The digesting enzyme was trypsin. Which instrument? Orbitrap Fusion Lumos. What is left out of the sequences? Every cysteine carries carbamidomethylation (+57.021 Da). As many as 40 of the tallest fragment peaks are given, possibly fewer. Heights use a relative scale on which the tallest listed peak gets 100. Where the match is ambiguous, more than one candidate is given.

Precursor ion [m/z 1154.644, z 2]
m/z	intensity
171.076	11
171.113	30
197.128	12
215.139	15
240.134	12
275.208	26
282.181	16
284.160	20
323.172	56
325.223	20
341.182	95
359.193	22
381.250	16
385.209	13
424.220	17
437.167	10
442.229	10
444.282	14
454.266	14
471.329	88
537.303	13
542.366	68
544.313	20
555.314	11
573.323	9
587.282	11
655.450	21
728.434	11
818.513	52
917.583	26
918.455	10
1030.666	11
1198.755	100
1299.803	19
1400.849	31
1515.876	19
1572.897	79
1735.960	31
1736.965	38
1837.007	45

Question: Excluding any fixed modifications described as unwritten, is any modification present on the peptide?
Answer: Nope.

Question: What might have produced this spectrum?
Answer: GISTITYGDTTPALVYIAPVKK
Estimated confidence: 0.99
Not ruled out: n/a

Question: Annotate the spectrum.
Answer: 171.113 (b2); 197.128 (internal PV); 215.139 (internal TI); 240.134 (b3-H2O); 275.208 (y2); 282.181 (internal PAL); 325.223 (internal PVK); 341.182 (b4-H2O); 359.193 (b4); 381.250 (internal PALV); 437.167 (internal TYGD); 454.266 (b5-H2O); 471.329 (y4); 542.366 (y5); 544.313 (internal PALVY); 555.314 (b6-H2O); 573.323 (b6); 655.450 (y6); 818.513 (y7); 917.583 (y8); 1030.666 (y9); 1198.755 (y11); 1299.803 (y12); 1400.849 (y13); 1515.876 (y14); 1572.897 (y15); 1735.960 (y16); 1736.965 (y16 M+1); 1837.007 (y17)

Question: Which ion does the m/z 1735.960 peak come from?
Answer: The annotation at m/z 1735.960 is y16, which stands for the last 16 residues (YGDTTPALVYIAPVKK), charge 1+.

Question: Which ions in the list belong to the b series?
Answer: b2, b4 and b6.

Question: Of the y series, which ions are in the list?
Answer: y2, y4, y5, y6, y7, y8, y9, y11, y12, y13, y14, y15, y16 and y17.